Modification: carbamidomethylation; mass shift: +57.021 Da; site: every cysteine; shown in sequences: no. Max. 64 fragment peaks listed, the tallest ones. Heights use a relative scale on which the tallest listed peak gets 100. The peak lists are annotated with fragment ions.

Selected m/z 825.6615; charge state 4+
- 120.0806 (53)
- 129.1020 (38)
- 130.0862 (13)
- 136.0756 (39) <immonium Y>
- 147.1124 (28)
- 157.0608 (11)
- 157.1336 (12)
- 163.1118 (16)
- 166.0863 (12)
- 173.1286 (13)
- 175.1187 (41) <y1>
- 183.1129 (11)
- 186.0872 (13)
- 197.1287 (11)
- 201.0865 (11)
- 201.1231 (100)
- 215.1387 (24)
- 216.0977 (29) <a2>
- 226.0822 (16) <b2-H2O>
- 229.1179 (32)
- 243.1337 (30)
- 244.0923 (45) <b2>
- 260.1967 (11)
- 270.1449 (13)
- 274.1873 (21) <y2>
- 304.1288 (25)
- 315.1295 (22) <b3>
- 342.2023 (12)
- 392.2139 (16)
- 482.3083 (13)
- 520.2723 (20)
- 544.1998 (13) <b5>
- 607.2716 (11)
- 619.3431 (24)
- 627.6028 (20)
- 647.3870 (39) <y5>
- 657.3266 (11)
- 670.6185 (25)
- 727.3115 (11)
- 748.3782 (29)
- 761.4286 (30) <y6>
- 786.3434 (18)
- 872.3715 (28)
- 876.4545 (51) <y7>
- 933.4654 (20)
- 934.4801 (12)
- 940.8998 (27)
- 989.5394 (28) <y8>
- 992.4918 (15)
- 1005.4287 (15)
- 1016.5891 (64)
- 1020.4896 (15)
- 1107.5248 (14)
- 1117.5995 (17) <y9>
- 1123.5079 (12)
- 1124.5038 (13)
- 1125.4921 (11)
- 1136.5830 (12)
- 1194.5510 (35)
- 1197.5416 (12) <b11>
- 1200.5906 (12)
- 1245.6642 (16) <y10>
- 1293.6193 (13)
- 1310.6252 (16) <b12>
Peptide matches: {"NEANDPALKDELLAEANVM[+15.9949]QQLDNPYIVR": "90%"}
Monoisotopic mass: 3298.6140 Da
Precursor mass error: +0.9 ppm
Explained intensity: 30%
Bond coverage: 13 of 28
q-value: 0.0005
Source protein: Tyrosine-protein kinase SYK (SYK, P43405)
Residues: 406-434
Protein's organism: Homo sapiens
Order not shown by the fragments: N1-E2, N4-D5, P6-E11, L13-M19, P25-I27

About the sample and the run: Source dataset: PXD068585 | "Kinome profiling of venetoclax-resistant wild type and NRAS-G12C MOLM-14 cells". The sample under study is from Homo sapiens. The sample: strain: MOLM-14; material: cells; genotype: NRAS G12C; extract: multiplexed kinase inhibitor bead enrichment. The digest was prepared with trypsin. Instrument = Q Exactive HF; fragmentation = HCD.